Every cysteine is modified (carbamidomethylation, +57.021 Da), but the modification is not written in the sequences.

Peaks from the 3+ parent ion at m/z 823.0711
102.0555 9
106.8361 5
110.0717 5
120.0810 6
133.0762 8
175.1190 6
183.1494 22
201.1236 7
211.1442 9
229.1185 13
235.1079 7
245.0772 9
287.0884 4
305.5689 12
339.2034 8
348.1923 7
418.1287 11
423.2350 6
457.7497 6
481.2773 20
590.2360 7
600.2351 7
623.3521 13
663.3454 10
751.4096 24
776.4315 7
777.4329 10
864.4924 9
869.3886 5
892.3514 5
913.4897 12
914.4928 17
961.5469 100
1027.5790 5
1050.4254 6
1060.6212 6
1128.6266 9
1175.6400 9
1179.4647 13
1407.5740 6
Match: IDCDKMESAELDVPIQSIFTR
Confidence in the match: 90%
Could also be: none close
Modifications: only the fixed ones
Elemental formula: C105H171N27O37S2
Calculated mass: 2466.1771 Da
Precursor mass error: +5.8 ppm
Bond coverage: 12 of 20
Identified fragments:
102.0555 9 imm. E
106.8361 5 ?
110.0717 5 ?
120.0810 6 imm. F
133.0762 8 ?
175.1190 6 y1
183.1494 22 internal PI-CO
201.1236 7 a2
211.1442 9 internal PI
229.1185 13 b2
235.1079 7 ?
245.0772 9 ?
287.0884 4 ?
305.5689 12 ?
339.2034 8 internal PIQ
348.1923 7 internal SIF
418.1287 11 ?
423.2350 6 y3
457.7497 6 ?
481.2773 20 y8^2+
590.2360 7 b10^2+
600.2351 7 ?
623.3521 13 y5
663.3454 10 ?
751.4096 24 y6
776.4315 7 ?
777.4329 10 ?
864.4924 9 y7
869.3886 5 ?
892.3514 5 b7
913.4897 12 ?
914.4928 17 ?
961.5469 100 y8
1027.5790 5 ?
1050.4254 6 b9
1060.6212 6 y9
1128.6266 9 ?
1175.6400 9 y10
1179.4647 13 b10
1407.5740 6 b12

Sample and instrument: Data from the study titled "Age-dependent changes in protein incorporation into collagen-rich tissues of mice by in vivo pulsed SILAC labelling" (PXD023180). The analysed material came from Mus musculus. Recorded for this sample: treatment: pulsed SILAC heavy lysine diet. The digest was prepared with trypsin. Dissociation method: HCD.